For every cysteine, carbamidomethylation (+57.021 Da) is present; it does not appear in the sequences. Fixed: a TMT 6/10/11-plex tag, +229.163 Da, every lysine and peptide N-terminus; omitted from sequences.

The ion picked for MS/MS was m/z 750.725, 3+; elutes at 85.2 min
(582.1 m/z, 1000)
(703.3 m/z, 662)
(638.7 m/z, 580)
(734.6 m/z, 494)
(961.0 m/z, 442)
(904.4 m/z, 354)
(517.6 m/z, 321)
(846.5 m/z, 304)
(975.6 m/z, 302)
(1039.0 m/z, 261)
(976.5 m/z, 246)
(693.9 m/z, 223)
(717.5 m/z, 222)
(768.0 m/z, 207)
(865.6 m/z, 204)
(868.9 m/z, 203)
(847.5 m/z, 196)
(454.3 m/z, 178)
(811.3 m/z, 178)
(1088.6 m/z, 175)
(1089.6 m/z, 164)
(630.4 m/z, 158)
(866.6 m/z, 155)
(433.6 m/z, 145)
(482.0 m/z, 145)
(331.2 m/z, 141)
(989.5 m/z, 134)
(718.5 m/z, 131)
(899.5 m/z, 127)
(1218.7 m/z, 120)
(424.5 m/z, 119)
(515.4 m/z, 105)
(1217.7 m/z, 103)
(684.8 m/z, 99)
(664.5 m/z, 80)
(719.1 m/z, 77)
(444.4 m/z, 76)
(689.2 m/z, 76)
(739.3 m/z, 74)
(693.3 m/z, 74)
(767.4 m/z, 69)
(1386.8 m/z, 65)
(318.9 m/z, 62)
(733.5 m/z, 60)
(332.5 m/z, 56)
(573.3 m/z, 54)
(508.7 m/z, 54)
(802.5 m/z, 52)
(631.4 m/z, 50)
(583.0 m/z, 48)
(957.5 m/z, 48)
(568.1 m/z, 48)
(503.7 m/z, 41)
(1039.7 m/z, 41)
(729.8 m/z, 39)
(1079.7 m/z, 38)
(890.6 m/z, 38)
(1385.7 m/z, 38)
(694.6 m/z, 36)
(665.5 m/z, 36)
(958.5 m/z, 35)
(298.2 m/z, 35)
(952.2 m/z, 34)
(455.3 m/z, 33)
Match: SHPLSNPAELEESDALGVR [99%]
Calculated monoisotopic mass: 2249.1491 Da | Backbone bonds with an ion: 15 of 18 | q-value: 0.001 | Protein's organism: Homo sapiens | Precursor neutral mass: 2249.153 Da | Cleavage: one end was not made by the enzyme
Peak annotations:
* 331.2 = y(3)
* 444.4 = y(4)
* 515.4 = y(5)
* 630.4 = y(6)
* 717.5 = y(7)
* 846.5 = y(8)
* 975.6 = y(9)
* 1088.6 = y(10)
* 1217.7 = y(11)
* 1385.7 = y(13)
* 454.3 = b(2)
* 664.5 = b(4)
* 865.6 = b(6)
* 433.6 = b(6)++
* 482.0 = b(7)++
* 517.6 = b(8)++
* 582.1 = b(9)++
* 638.7 = b(10)++
* 703.3 = b(11)++
* 767.4 = b(12)++
* 811.3 = b(13)++
* 868.9 = b(14)++
* 904.4 = b(15)++
* 989.5 = b(17)++
* 1039.0 = b(18)++
* 957.5 = y(9)-H2O
* 733.5 = b(5)-H2O
* 1386.8 = b(11)-H2O
* 455.3 = b(2) iso1
* 631.4 = y(6) iso1
* 665.5 = b(4) iso1
* 718.5 = y(7) iso1

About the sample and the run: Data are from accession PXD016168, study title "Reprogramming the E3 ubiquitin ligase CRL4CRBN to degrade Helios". Organism(s): Homo sapiens. Sample details: run type: fraction series; strain: Jurkat; material: cells; health: T-cell acute lymphoblastic leukemia cell line; time: 4 hours; tmt channels: vehicle (DMSO) x3, ALV1 1 µM, ALV2 1 µM; fraction: 12. Cleaved with trypsin. The instrument was Orbitrap Fusion Lumos, and the fragmentation method was CID. Fragment m/z values are accurate only to about 0.5.